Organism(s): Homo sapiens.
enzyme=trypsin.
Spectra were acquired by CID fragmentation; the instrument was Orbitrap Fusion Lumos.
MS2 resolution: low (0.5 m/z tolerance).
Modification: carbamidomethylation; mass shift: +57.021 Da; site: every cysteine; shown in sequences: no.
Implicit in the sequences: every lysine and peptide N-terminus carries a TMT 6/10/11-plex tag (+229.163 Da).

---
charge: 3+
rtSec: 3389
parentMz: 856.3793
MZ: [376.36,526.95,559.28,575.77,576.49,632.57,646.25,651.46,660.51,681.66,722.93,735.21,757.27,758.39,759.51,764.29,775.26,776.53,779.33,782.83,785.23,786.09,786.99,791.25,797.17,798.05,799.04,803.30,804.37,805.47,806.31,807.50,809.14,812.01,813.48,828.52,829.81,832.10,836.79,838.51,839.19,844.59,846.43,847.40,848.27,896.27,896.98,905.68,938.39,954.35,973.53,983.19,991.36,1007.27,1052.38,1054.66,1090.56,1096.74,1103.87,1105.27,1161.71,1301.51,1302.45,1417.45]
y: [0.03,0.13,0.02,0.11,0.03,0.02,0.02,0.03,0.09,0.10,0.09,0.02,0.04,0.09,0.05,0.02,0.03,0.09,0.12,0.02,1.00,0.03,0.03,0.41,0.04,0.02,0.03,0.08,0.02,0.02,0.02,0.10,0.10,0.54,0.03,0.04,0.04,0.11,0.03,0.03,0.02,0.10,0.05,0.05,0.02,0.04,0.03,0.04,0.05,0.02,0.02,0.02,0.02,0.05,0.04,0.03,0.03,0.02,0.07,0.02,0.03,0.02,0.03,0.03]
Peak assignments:
526.95 → b8-H3PO4²⁺
559.28 → y5
575.77 → b8²⁺ or b9-H3PO4²⁺
632.57 → b10-H3PO4²⁺
646.25 → b4
660.51 → y6 or y12-H3PO4²⁺
681.66 → b10²⁺
722.93 → b11-H3PO4²⁺
758.39 → y7-NH3
775.26 → y7
828.52 → b6-H2O
846.43 → b6
896.98 → b13²⁺
905.68 → b14-H3PO4²⁺
938.39 → y8
954.35 → b14²⁺
1161.71 → b18²⁺
Suggested sequence: DTTVISHS(ph)PNT(ph)SYDTALEAR (50%); else DTTVISHS(ph)PNTS(ph)YDTALEAR (45%)
From protein: Angiomotin (AMOT, Q4VCS5); Residues: 707-726; Organism: Homo sapiens